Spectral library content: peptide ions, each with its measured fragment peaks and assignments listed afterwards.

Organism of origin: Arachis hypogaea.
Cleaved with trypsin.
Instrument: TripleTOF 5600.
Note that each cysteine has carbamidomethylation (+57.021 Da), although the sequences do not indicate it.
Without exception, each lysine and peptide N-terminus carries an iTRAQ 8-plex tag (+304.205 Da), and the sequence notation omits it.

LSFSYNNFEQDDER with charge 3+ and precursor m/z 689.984
136.075 96 imm Y
141.095 19
143.098 22
145.100 21
147.106 17
158.090 9 y1-NH3
159.103 9
163.110 10
175.117 45 y1
201.172 10
201.182 47
203.182 17
205.190 8
207.114 9
219.193 30
221.197 9
223.104 22
235.110 11
240.100 11
259.094 8 y4-NH3²⁺
269.129 12
286.159 12
287.135 10 y2-NH3
304.134 7
304.162 100 y2
304.226 7
305.212 20 intact tag
323.219 6
359.129 6
376.245 7
390.295 11 a1
404.282 5
418.294 78 b1
419.185 22 y3
419.251 7
419.266 6
420.251 8
423.210 5
451.322 11
477.322 6
487.313 42 b2-H2O
505.301 7
505.329 44 b2
517.192 5 y4-NH3
534.211 12 y4
534.234 7
537.306 5
598.387 5
606.372 6
624.386 9
624.412 8 a3
633.371 5
634.366 8
634.388 11 b3-H2O
634.408 6
645.253 14 y5-NH3
652.397 21 b3
662.277 45 y5
669.439 6
705.428 5
711.423 8
719.434 5
721.395 17
721.433 23 b4-H2O
726.397 7
727.382 6
738.434 6
739.404 5
739.427 30 b4
739.452 9
773.303 7 y6-H2O
774.335 6
791.294 8
791.322 50 y6
851.555 7
881.509 13
881.985 5
884.473 11 b5-H2O
902.520 7
919.545 6
938.356 6
938.394 15 y7
938.427 9
969.503 5
986.516 9
987.554 12
1016.564 19
1035.394 5 y8-NH3
1052.407 9 y8
1052.450 12
1079.662 15
1101.551 6
1102.591 8
1113.568 7 b7-NH3
1131.621 5
1149.426 8 y9-NH3
1166.466 10 y9
1849.005 5
1922.099 5
2066.179 25
Conf.: confident